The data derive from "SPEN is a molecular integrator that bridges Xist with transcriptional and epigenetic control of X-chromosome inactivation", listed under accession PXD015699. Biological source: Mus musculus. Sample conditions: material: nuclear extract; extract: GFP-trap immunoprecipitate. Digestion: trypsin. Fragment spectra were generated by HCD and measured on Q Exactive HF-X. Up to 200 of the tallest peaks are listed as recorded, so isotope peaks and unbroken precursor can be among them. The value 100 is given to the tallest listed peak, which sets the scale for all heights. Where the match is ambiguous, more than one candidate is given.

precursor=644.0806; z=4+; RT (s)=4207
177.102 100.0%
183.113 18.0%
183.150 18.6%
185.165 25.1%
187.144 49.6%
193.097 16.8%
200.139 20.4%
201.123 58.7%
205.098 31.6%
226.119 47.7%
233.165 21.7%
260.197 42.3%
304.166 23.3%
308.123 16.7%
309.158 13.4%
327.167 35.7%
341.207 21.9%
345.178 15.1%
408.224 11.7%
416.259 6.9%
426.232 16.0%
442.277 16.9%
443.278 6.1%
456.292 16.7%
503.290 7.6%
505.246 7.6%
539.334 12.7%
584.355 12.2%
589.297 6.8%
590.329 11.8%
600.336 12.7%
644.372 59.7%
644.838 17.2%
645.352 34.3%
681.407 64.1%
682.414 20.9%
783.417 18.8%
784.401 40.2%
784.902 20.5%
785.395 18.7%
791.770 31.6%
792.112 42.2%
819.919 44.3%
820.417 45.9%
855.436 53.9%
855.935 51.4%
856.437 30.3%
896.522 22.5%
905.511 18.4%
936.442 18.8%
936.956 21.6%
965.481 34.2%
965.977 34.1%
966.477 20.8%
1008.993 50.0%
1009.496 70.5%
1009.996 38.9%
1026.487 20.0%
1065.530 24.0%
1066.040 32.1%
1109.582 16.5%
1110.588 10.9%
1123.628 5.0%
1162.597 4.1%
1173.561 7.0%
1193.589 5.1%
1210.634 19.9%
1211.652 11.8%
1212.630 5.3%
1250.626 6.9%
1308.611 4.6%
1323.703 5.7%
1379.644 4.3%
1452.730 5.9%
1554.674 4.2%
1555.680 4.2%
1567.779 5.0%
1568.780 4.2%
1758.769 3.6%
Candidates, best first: {"GSVTVLSGYAADEITHCIRPQDIK": "high, 99%"}
Molecular formula: C111H181N31O37S; Theoretical neutral mass: 2572.2955 Da; Precursor error: -0.9 ppm; Intensity explained: 47%; Bond coverage: 14 of 23; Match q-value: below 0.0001; Observed mass: 2572.293 Da; Order not fixed by the main ion series: G1-T4, D12-E13, H16-R19, Q21-D22, I23-K24
Matched peaks: 260.197 is y2, 503.290 is y4, 600.336 is y5, 1109.582 is y9, 1210.634 is y10, 1323.703 is y11, 1567.779 is y13, 784.401 is y13++, 819.919 is y14++, 855.436 is y15++, 936.956 is y16++, 965.481 is y17++, 1008.993 is y18++, 1065.530 is y19++, 345.178 is b4, 1193.589 is y10-NH3, 226.119 is b3-H2O, 327.167 is b4-H2O, 426.232 is b5-H2O, 308.123 is SGY internal, 784.902 is y13++ 13C, 820.417 is y14++ 13C, 855.935 is y15++ 13C, 856.437 is y15++ 13C2, 965.977 is y17++ 13C, 966.477 is y17++ 13C2, 1009.496 is y18++ 13C, 1009.996 is y18++ 13C2, 1066.040 is y19++ 13C, 1110.588 is y9 13C, 1568.780 is y13 13C